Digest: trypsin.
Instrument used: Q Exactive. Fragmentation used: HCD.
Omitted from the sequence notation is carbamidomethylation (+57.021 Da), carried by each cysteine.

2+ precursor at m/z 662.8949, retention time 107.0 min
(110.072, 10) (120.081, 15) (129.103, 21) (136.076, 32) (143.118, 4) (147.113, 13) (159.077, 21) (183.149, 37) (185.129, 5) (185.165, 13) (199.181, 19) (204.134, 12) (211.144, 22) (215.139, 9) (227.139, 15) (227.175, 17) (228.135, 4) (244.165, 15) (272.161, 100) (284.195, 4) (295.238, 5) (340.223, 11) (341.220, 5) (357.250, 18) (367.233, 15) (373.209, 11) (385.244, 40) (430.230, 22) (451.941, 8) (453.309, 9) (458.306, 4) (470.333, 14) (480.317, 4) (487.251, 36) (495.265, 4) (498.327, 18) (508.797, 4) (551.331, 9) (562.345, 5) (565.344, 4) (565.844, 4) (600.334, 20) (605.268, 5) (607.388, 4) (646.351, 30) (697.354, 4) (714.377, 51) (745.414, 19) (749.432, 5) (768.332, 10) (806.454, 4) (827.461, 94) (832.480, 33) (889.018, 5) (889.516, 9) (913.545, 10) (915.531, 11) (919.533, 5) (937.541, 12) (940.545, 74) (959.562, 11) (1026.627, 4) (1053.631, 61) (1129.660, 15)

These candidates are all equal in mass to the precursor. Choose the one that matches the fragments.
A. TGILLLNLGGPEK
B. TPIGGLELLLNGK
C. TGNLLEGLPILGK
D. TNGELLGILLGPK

A, TGILLLNLGGPEK.

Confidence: near certain, 99%
Fragment ions:
- y1-H2O, 129.103
- y1, 147.113
- b2, 159.077
- int. IL-CO, 199.181
- int. IL, 227.175
- int. LN, 228.135
- a3, 244.165
- b3, 272.161
- int. GIL, 284.195
- int. LLN, 341.220
- a4, 357.250
- b4-H2O, 367.233
- y3, 373.209
- b4, 385.244
- y4, 430.230
- a5, 470.333
- b5-H2O, 480.317
- y5, 487.251
- b5, 498.327
- y6, 600.334
- y7-NH3, 697.354
- y7, 714.377
- y8, 827.461
- y9, 940.545
- y10, 1053.631